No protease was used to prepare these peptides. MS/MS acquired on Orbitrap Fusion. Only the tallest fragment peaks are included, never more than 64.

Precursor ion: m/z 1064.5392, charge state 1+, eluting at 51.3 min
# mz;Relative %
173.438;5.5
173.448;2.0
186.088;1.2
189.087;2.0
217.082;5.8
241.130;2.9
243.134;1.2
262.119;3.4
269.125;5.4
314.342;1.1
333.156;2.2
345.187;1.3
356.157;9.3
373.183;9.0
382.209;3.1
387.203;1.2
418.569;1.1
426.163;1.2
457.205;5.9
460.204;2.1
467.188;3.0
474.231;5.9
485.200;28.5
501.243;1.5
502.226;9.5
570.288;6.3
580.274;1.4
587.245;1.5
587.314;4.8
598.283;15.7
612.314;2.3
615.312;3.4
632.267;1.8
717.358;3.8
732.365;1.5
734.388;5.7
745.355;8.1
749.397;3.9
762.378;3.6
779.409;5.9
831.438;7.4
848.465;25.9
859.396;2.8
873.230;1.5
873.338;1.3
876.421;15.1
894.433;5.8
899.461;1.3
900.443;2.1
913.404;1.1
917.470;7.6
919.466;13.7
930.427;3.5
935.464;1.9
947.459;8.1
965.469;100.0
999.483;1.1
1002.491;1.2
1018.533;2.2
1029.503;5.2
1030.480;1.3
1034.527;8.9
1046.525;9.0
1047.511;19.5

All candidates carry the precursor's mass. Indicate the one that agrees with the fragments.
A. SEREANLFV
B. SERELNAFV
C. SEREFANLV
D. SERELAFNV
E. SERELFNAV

It is E, SERELFNAV. The b and y ion matches total 5 for A, 6 for B, 5 for C, 6 for D and 8 for E.

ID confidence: 99%
Annotation:
485.200  b4-NH3
848.465  y7
1047.511  precursor-NH3
598.283  b5-NH3
876.421  b7
919.466  a8
502.226  b4
373.183  b3
1046.525  precursor-H2O
947.459  b8
745.355  b6-NH3
831.438  y7-NH3
474.231  a4
217.082  b2
734.388  a6
587.314  a5
762.378  b6
930.427  b8-NH3
262.119  int FN
615.312  b5
859.396  b7-NH3
333.156  int FNA
189.087  a2
345.187  a3
243.134  int EL
186.088  int NA